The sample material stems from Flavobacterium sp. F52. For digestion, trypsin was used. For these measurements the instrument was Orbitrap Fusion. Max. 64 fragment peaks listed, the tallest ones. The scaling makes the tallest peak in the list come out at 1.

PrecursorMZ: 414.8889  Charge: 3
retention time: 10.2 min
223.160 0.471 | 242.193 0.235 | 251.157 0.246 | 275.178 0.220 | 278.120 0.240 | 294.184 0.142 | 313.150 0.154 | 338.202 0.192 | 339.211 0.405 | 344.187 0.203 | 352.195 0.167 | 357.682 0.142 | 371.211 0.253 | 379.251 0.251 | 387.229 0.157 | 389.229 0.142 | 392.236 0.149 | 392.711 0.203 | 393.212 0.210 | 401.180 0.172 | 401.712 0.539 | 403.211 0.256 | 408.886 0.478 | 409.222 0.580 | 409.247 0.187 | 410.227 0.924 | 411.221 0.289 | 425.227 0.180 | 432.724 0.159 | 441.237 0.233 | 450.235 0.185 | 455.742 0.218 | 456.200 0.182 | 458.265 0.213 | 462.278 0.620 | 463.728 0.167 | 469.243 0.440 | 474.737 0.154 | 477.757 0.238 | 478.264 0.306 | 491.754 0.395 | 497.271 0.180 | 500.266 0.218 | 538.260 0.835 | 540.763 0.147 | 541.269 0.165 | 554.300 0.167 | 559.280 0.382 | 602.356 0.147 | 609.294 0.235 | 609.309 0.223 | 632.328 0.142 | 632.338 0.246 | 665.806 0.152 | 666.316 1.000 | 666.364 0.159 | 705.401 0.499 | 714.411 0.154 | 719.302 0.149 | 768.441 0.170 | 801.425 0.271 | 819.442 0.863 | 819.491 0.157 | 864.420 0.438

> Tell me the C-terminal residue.
K = lysine.

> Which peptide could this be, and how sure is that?
HLKPTGANYNK
Estimated probability: 99%

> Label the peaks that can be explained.
401.71 b8-NH3 2+
408.89 precursor-H2O 3+
409.22 precursor-H2O 3+ isotope
410.23 b8 2+
491.75 b9 2+
538.26 y4
609.29 y5
666.32 y6
705.40 b7
801.43 b8-H2O
819.44 b8
864.42 y8